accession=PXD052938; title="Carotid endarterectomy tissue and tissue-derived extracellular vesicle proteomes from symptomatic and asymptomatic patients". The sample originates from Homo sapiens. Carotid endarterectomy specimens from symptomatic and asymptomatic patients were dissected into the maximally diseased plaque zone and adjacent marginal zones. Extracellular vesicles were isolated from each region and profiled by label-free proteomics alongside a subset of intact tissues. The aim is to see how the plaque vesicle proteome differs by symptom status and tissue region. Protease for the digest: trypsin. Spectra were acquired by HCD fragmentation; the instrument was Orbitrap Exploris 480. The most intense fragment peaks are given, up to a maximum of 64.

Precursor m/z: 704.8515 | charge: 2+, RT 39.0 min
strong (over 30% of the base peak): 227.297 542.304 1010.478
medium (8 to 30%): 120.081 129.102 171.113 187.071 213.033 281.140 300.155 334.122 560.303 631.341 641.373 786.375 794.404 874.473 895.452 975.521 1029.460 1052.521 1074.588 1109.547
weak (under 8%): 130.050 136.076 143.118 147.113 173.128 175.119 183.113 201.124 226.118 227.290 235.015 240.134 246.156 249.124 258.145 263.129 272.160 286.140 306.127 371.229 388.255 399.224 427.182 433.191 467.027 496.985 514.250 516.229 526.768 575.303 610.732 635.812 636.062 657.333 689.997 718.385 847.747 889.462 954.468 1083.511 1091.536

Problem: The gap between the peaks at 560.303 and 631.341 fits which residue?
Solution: The separation is 71.038, consistent with alanine (A) at residue mass 71.037.

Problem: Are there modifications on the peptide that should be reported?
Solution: Yes; deamidation on N5.

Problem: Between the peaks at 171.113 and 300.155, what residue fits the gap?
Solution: For a gap of 129.042, the match is glutamate (E), with residue mass 129.043.

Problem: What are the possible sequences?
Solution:
1) LGEVN[+0.9840]TYAGDLQK	0.99

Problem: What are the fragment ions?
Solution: 129.10 y1-H2O, 136.08 Imm-Y, 143.12 a2, 147.11 y1, 171.11 b2, 258.15 y2-NH3, 272.16 a3, 286.14 int GEV, 300.16 b3, 371.23 y3-NH3, 388.26 y3, 399.22 b4, 514.25 b5, 560.30 y5, 631.34 y6, 794.40 y7, 895.45 y8, 1010.48 y9, 1091.54 y10-H2O, 1109.55 y10

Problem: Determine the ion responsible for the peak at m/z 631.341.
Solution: That's y6 at m/z 631.341, in other words the last 6 residues (AGDLQK), charge 1+.